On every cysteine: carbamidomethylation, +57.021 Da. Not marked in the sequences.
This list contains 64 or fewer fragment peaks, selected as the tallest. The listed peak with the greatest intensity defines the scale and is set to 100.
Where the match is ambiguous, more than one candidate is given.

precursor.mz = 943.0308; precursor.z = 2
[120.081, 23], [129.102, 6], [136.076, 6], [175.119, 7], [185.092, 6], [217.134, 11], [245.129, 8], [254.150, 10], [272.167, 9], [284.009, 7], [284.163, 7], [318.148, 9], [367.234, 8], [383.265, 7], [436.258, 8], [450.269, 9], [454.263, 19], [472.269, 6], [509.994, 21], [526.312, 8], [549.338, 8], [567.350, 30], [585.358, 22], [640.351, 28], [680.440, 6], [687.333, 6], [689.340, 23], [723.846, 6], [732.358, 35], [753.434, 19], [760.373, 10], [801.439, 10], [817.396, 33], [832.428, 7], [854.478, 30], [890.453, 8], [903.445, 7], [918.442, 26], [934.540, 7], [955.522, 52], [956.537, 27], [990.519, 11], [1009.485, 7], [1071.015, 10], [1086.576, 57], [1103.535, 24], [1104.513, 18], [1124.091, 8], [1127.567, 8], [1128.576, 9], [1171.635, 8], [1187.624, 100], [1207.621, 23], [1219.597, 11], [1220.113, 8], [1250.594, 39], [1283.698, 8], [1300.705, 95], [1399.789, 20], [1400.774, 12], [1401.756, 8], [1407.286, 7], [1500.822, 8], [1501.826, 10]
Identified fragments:
ion	m/z
y1	175.119
b4-H2O	367.234
y4	526.312
b6-H2O	567.350
b6	585.358
y5	640.351
b7-H2O	680.440
y6	753.434
y14++	801.439
y7	854.478
y8	955.522
y9	1086.576
y10	1187.624
y11-NH3	1283.698
y11	1300.705
y12	1399.789
y13	1500.822
y13 isotope	1501.826
Top candidate: LGITTVLTMTTINTHLR
ID confidence: very high
Modified residues: none
Monoisotopic mass: 1884.0503 Da
Precursor mass error: -1.7 ppm

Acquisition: Sample from Homo sapiens. Fragmentation used: HCD.